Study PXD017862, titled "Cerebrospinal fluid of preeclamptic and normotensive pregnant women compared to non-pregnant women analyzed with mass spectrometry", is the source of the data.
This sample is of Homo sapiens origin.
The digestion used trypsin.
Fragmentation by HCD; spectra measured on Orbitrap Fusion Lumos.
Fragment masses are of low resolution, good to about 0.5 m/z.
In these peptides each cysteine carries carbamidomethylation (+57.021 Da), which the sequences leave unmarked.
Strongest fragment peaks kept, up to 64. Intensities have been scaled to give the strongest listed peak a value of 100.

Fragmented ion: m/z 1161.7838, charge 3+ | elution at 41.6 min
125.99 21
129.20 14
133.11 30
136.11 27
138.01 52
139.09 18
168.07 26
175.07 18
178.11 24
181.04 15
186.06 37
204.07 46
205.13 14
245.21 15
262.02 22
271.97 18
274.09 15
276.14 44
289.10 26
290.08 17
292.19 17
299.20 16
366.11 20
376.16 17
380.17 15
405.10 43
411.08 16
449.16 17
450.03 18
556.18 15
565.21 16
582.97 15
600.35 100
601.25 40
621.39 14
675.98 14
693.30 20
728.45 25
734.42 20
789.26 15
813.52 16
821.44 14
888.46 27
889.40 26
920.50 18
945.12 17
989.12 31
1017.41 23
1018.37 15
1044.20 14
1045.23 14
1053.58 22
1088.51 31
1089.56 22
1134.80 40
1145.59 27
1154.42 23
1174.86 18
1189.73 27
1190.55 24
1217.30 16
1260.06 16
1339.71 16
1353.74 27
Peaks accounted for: a1 = 133.11, imm(Y) = 136.11, y1 = 175.07, y2 = 276.14, b2 = 289.10, b3 = 449.16, b5 = 693.30, b6-NH3 = 789.26, y7 = 889.40, y16^2+ = 989.12, y18^2+ = 1134.80, y10 = 1190.55, y21^2+ = 1339.71, y11 = 1353.74
Hits: {"CQCDELCSYYQSCCTDYTAECKPQ(deam)VTR": "45%", "CQCDELCSYYQ(deam)SCCTDYTAECKPQVTR": "40%"}
Source protein: Vitronectin (VTN, P04004)
Measured neutral mass: 3482.330 Da